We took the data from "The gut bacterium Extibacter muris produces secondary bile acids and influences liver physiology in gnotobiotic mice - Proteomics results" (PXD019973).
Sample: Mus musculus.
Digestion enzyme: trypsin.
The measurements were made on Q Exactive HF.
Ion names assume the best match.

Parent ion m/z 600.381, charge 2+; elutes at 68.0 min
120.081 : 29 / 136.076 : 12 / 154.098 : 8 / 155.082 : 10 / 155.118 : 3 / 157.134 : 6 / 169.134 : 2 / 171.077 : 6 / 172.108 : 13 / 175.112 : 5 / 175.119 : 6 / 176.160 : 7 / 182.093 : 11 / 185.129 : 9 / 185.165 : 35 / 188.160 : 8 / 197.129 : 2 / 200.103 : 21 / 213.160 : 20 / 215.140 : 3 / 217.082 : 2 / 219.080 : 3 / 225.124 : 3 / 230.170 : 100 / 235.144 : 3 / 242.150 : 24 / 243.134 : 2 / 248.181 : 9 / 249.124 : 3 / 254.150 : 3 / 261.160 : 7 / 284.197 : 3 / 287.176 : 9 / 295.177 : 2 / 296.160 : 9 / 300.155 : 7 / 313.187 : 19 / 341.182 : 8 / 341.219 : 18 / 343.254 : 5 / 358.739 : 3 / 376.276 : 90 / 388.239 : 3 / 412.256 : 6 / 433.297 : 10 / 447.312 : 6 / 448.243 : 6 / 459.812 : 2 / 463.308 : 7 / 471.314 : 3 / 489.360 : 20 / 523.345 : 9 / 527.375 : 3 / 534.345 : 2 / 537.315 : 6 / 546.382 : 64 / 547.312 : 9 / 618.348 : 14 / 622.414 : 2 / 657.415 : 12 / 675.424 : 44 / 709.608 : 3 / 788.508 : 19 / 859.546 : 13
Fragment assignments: y1 376.28; y2 489.36; y3 546.38; y4 675.42; y5 788.51; y6 859.55; b2 213.16; b3 341.22; b4 412.26; y4-H2O 657.42; a2 185.17; int(AL-CO) 157.13; int(QA-CO) 172.11; int(AL) 185.13; int(QA) 200.10; int(LE-CO) 215.14; int(LE-H2O) 225.12; int(LQ) 242.15; int(LE) 243.13; int(LEG) 300.16; int(LQA) 313.19; tag ion 230.17
Best hit: VLQALEGLK[+229.1629]
ID confidence: 0.99
Other candidates: n/a
Molecular formula: C52[13C]4H99N12[15N]O15; Calculated mass: 1198.7488 Da; Matched intensity: 67%; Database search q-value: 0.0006; Taxon: Mus musculus; Neutral mass: 1198.747 Da; Residues whose order the peaks leave open: V1-L2